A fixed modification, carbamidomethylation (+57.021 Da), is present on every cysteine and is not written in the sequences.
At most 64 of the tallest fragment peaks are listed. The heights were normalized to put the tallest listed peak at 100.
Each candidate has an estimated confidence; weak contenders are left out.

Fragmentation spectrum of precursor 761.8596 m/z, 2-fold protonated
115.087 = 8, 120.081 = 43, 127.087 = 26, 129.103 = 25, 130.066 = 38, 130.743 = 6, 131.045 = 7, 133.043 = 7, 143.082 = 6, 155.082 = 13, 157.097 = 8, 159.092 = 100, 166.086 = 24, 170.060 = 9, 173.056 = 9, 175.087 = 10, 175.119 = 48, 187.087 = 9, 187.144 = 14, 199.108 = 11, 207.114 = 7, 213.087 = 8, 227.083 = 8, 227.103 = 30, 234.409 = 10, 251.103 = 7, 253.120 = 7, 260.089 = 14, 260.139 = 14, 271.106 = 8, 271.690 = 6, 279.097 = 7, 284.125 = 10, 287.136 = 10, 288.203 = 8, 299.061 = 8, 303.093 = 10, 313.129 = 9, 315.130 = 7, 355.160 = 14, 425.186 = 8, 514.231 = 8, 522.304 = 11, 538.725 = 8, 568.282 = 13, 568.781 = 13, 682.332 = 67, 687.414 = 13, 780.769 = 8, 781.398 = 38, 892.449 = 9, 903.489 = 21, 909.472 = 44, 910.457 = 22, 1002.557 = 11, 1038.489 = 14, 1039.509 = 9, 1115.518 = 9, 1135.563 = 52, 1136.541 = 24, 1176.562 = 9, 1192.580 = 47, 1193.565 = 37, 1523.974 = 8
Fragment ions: 120.081 [imm(F)], 127.087 [internal GP-28], 133.043 [imm(C(cam))], 155.082 [internal GP], 159.092 [imm(W)], 175.119 [y1], 199.108 [internal PE-28], 227.103 [internal PE], 284.125 [internal GPE], 288.203 [y2], 313.129 [b2-18], 355.160 [internal PEQ], 522.304 [y4], 568.282 [y9^2], 568.781 [y9^2 13C], 682.332 [y5], 781.398 [y6], 892.449 [y7-17], 909.472 [y7], 1038.489 [y8], 1135.563 [y9], 1192.580 [y10]
Best hit: [Carbamyl]-TWGPEQVCSFLR (prob. 0.99)
Mods: carbamylation on the N-terminus | Chemical formula: C67H99N19O20S | Precursor error: +0.8 ppm | Intensity explained: 56% | Backbone bonds with an ion: 9 of 11 | Protein match: Deoxynucleoside triphosphate triphosphohydrolase SAMHD1 (SAMHD1, Q9Y3Z3) | Residues: 44-55 | Organism: Homo sapiens | Observed mass: 1521.705 Da | Residues whose order the peaks leave open: T1-W2, S9-F10

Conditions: The sample material stems from Homo sapiens. The sample: material: lung tissue; clinical group: lung squamous cell carcinoma tumor; method: label-free LC-MS/MS, Q Exactive, basic reversed-phase fractionation; fraction: bRPLC fraction 06. Cleavage enzyme: trypsin. Fragmentation was done with HCD.